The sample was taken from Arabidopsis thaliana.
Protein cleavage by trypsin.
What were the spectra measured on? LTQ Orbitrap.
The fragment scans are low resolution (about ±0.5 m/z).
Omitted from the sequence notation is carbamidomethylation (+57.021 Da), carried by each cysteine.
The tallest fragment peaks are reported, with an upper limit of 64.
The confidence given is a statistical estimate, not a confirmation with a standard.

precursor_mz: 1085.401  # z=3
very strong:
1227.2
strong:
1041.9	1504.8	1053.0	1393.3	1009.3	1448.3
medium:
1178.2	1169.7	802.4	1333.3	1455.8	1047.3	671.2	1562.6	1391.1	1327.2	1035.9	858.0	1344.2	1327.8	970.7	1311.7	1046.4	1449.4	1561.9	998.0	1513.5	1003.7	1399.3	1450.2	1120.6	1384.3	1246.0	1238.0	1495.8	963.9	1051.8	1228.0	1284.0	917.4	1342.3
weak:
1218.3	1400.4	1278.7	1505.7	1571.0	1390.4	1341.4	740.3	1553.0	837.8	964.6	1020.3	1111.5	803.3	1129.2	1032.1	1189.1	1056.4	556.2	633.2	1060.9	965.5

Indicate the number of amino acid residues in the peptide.
27 residues long.

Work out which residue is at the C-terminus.
L/I (leucine or isoleucine).

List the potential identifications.
  GGEIIYFRDS(+79.97)DDEHPDS(+79.97)DEDPDDDLDI [fairly confident]

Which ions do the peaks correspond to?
{"802.4": "y7", "917.4": "y8", "1046.4": "y9", "1238.0": "y20^2+", "1393.3": "y22^2+", "633.2": "b6", "858.0": "b14^2+", "963.9": "b16^2+", "1047.3": "b17^2+", "1169.7": "b19^2+", "1227.2": "b20^2+", "1390.4": "b23^2+", "1504.8": "b25^2+", "1041.9": "b26^3+", "1189.1": "y20-H3PO4^2+", "1344.2": "y22-H3PO4^2+", "740.3": "b13-H3PO4^2+", "1178.2": "b20-H3PO4^2+", "1284.0": "b22-H3PO4^2+", "1341.4": "b23-H3PO4^2+", "1455.8": "b25-H3PO4^2+", "970.7": "b25-H3PO4^3+", "1009.3": "b26-H3PO4^3+", "1333.3": "b11 or b22^2+", "1448.3": "b24^2+ or b12", "1053.0": "precursor-H3PO4^3+", "803.3": "y7 M+1"}

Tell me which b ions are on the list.
b6, b14, b16, b17, b19, b20, b23, b25 and b26.

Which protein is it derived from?
Elongator complex protein 5 (ELP5, F4IQJ2), residues 348 to 374; number of other genes with the same peptide: 3.

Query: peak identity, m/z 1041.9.
m/z 1041.9 is labelled b26^3+, which refers to the first 26 residues (GGEIIYFRDSDDEHPDSDEDPDDDLD), charge 3+.

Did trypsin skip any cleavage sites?
The missed-cleavage count is 1, with no cut after R8.